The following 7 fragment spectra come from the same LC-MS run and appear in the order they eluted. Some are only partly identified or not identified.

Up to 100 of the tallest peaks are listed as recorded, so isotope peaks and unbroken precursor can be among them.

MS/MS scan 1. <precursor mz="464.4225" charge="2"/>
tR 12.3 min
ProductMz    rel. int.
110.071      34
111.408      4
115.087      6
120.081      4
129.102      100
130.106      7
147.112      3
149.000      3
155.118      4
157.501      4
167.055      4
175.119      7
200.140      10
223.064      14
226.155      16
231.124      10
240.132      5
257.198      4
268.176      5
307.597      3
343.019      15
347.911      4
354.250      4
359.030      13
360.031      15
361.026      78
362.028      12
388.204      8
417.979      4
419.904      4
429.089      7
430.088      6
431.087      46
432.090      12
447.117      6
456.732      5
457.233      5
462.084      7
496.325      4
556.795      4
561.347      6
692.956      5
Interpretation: unidentified

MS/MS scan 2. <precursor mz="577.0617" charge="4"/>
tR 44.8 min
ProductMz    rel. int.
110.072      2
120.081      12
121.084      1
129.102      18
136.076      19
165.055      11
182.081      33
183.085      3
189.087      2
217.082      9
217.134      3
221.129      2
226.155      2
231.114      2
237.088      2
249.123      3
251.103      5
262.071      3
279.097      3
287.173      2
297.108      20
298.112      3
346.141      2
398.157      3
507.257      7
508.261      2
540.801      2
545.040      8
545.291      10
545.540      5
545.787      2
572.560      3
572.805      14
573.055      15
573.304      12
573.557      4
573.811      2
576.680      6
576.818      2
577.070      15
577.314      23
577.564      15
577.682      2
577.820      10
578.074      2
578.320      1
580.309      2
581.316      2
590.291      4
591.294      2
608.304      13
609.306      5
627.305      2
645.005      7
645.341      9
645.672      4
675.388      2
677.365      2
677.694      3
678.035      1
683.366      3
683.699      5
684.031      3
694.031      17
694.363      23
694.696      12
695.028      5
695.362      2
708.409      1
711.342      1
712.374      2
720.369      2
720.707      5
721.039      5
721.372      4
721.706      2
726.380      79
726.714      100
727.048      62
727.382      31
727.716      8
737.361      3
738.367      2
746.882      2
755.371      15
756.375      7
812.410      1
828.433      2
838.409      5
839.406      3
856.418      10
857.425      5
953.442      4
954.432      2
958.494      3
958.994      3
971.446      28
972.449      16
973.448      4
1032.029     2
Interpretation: KPFGVQRFLYTGRQPRPEE
Match confidence: strong, 95%
Mods: none; Molecular formula: C105H161N31O28; Bond coverage: 6 of 18
Peaks accounted for: 120.08 imm. F; 121.08 imm. F iso1; 136.08 imm. Y; 226.16 b2; 545.04 y18^4; 545.29 y18^4 iso1; 545.54 y18^4 iso2; 545.79 y18^4 iso3; 572.56 parent-H2O^4; 572.81 parent-NH3^4; 573.06 parent-NH3^4 iso1; 573.30 parent-NH3^4 iso2; 573.56 parent-NH3^4 iso3; 627.31 y5; 645.01 y16^3; 645.34 y16^3 iso1; 645.67 y16^3 iso2; 694.03 y17^3; 694.36 y17^3 iso1; 694.70 y17^3 iso2; 695.03 y17^3 iso3; 726.38 y18^3; 726.71 y18^3 iso1; 727.05 y18^3 iso2; 727.38 y18^3 iso3; 737.36 y6-H2O; 738.37 y6-H2O iso1; 746.88 y12^2; 755.37 y6; 756.38 y6 iso1; 958.49 y16-NH3^2; 958.99 y16-NH3^2 iso1; 1032.03 y17-NH3^2

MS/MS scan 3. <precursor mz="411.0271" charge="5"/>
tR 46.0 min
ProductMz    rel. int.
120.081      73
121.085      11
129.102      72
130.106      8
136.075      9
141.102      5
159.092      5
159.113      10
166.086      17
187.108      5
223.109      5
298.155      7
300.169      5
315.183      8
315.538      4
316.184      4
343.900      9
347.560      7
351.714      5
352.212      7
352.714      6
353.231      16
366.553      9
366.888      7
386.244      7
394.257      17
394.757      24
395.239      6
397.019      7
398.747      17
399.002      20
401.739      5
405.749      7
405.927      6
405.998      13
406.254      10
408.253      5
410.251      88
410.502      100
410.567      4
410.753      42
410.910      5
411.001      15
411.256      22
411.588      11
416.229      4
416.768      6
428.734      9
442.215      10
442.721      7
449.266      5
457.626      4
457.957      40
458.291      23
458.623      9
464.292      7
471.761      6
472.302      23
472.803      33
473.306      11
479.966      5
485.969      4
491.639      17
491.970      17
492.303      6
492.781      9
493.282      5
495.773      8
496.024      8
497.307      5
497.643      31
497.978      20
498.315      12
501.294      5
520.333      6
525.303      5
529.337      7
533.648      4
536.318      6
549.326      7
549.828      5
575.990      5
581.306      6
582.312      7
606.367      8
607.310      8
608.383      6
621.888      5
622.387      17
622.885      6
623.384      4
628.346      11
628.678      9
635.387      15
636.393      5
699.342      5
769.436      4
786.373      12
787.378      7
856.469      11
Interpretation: APSAIRENDIKSYFGRKV
Match confidence: strong, 90%
Mods: none; Molecular formula: C91H147N27O27; Bond coverage: 6 of 17
Peaks accounted for: 120.08 imm. F; 121.09 imm. F iso1; 136.08 imm. Y; 141.10 a2; 366.55 y9^3; 366.89 y9^3 iso1; 428.73 y7^2; 492.78 y8^2; 493.28 y8^2 iso1; 549.33 y9^2; 549.83 y9^2 iso1; 606.37 y5; 628.35 y16^3; 628.68 y16^3 iso1; 769.44 y6; 856.47 y7

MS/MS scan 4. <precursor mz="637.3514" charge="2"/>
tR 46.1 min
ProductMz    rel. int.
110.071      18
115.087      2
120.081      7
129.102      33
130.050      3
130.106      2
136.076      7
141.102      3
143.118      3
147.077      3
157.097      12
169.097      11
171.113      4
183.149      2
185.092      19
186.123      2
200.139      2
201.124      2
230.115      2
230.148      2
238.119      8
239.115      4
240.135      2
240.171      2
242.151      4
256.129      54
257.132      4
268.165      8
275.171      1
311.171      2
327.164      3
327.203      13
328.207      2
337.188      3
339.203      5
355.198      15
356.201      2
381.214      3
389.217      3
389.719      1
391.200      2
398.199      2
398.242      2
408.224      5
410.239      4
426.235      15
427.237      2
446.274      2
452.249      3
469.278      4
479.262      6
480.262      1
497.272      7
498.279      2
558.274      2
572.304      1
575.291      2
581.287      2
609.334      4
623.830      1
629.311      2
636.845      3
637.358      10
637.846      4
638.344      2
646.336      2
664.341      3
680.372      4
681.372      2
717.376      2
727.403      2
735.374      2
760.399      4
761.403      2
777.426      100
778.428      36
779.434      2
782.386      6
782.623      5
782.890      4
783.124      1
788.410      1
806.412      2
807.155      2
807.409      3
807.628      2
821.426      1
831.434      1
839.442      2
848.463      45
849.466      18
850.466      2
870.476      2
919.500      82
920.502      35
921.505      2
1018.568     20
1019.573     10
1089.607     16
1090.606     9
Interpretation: SPAVAAPAYSRAL
Match confidence: very strong, 98%
Mods: none; Molecular formula: C57H92N16O17; Bond coverage: 8 of 12
Peaks accounted for: 136.08 imm. Y; 141.10 internal-PA-CO; 143.12 internal-AV-CO; 157.10 a2; 169.10 internal-PA; 171.11 internal-AV; 185.09 b2; 238.12 b3-H2O; 240.14 internal-AAP; 242.15 internal-AVA; 256.13 b3; 257.13 b3 iso1; 268.17 internal-PAV; 311.17 internal-AAPA; 327.20 a4; 328.21 a4 iso1; 337.19 b4-H2O; 339.20 internal-PAVA; 355.20 b4; 356.20 b4 iso1; 389.22 y7^2; 389.72 y7^2 iso1; 398.24 a5; 408.22 b5-H2O; 410.24 internal-PAVAA; 426.24 b5; 427.24 b5 iso1; 446.27 y4; 469.28 a6; 479.26 b6-H2O; 480.26 b6-H2O iso1; 497.27 b6; 498.28 b6 iso1; 575.29 internal-PAYSR; 609.33 y5; 680.37 y6; 681.37 y6 iso1; 760.40 y7-NH3; 761.40 y7-NH3 iso1; 777.43 y7; 778.43 y7 iso1; 779.43 y7 iso2; 831.43 y8-NH3; 848.46 y8; 849.47 y8 iso1; 850.47 y8 iso2; 919.50 y9; 920.50 y9 iso1; 921.51 y9 iso2; 1018.57 y10; 1019.57 y10 iso1; 1089.61 y11; 1090.61 y11 iso1

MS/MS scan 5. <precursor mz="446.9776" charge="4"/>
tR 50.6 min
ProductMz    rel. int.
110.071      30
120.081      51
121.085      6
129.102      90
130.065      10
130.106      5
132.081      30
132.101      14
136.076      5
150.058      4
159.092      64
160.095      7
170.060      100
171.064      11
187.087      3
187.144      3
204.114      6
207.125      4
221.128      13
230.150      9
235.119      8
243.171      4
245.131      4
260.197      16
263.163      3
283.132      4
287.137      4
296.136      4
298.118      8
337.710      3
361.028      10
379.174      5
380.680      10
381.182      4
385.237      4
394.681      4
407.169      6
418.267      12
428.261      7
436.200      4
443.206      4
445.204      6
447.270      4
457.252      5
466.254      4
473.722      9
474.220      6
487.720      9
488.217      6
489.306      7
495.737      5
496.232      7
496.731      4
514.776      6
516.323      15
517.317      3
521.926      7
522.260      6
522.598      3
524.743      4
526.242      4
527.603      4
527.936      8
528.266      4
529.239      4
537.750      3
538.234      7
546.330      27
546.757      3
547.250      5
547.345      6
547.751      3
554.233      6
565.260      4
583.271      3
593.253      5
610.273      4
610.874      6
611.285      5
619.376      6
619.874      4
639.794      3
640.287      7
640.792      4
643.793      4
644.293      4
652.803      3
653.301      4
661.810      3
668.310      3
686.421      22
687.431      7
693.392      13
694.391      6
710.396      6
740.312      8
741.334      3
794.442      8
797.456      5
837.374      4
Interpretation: KHRLGHAGGNQSDASHL
Match confidence: weak, 60%
Peaks accounted for: 110.07 imm. H; 132.10 y1; 379.17 y7^2; 436.20 y8^2; 514.78 b10^2; 611.29 y6-H2O; 740.31 y7-NH3

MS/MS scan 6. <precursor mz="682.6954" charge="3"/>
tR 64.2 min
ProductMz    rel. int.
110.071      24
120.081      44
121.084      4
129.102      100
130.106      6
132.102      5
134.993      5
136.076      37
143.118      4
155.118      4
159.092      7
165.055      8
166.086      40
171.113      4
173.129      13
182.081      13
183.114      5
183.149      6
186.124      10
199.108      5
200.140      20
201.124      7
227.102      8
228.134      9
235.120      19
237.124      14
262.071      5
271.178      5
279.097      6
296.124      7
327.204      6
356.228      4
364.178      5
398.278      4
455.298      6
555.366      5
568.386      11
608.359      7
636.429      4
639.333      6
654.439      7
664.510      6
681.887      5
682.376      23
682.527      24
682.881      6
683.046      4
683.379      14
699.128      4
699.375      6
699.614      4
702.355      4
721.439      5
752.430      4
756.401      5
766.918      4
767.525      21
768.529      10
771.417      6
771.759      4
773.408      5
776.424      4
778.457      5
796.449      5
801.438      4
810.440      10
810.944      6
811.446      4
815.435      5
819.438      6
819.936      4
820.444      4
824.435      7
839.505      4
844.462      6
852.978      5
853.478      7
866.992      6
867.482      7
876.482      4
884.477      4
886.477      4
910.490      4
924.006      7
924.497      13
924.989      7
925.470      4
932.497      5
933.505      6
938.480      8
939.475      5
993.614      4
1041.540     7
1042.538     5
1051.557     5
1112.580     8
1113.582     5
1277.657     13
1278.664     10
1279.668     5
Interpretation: HPFLLLGTTANRTQSLNY
Match confidence: strong, 90%
Mods: none; Molecular formula: C92H144N26O27; Bond coverage: 8 of 17
Peaks accounted for: 110.07 imm. H; 120.08 imm. F; 121.08 imm. F iso1; 136.08 imm. Y; 182.08 y1; 235.12 b2; 279.10 y2-NH3; 296.12 y2; 364.18 b3-H2O; 608.36 b5; 721.44 b6; 766.92 b14-H2O^2; 776.42 y14^2; 778.46 b7; 810.44 b15-H2O^2; 810.94 b15-H2O^2 iso1; 811.45 b15-H2O^2 iso2; 819.44 b15^2; 819.94 b15^2 iso1; 820.44 b15^2 iso2; 824.44 y15-NH3^2; 866.99 b16-H2O^2; 867.48 b16-NH3^2; 924.01 b17-H2O^2; 924.50 b17-NH3^2

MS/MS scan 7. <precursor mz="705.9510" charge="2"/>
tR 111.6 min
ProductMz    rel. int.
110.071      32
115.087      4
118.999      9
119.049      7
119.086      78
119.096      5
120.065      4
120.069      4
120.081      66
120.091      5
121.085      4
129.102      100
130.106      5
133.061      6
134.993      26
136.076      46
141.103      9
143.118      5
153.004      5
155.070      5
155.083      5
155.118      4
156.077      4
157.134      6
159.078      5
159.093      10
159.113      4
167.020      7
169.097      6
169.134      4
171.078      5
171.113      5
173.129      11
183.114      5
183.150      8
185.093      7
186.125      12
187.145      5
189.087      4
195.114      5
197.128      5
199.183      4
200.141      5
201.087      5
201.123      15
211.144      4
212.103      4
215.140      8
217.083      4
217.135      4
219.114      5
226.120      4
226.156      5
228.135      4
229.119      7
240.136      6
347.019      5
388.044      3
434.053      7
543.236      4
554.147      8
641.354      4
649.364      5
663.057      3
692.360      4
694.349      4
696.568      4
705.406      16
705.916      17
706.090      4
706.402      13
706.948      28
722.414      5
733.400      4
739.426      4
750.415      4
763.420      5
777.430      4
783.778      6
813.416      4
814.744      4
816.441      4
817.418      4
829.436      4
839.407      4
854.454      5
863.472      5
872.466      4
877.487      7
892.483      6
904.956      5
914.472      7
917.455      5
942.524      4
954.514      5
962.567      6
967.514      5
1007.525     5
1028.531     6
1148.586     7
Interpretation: unknown

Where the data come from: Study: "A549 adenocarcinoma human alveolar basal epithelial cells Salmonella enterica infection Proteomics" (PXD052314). The study's record names Escherichia coli and Homo sapiens. Recorded for this sample: strain: A549; material: cells. The peptides were analyzed without enzymatic digestion. Precursors were fragmented using HCD; instrument: Orbitrap Exploris 480.